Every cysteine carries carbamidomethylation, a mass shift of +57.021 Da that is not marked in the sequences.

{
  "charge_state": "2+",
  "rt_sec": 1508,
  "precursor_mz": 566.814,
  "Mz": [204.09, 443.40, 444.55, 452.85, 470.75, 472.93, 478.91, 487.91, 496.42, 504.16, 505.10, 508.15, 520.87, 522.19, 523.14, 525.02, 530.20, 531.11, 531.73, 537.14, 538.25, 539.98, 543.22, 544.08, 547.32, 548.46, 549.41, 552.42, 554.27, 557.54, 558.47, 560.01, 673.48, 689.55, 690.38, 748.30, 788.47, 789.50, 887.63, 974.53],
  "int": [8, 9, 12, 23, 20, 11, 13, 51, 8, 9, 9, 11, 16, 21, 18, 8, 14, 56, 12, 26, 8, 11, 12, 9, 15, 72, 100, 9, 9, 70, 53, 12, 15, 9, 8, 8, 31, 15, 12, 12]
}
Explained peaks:
204.09	y2
558.47	y5
673.48	y6
788.47	y7
887.63	y8
444.55	y8^2+
974.53	y9
487.91	y9^2+
531.11	y10^2+
547.32	a6
557.54	p-H2O^2+
789.50	y7 isotope
First choice: ASSVDDLLKGK (almost certain)
Modified residues: none
Formula: C48H85N13O18
Theoretical neutral mass: 1131.6136 Da
Intensity explained: 41%
Bond coverage: 7 of 10
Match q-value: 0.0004
Residues the ladder does not order: L7-K9, G10-K11

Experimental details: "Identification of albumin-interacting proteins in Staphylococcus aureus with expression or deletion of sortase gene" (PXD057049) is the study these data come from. Sample origin: Staphylococcus aureus. Experimental condition: genotype: srtA deletion; treatment: albumin bait; extract: albumin pull-down. The peptides come from proteins digested with trypsin. Instrument: LTQ Orbitrap Elite (fragmentation by CID). Fragment masses are of low resolution, good to about 0.5 m/z.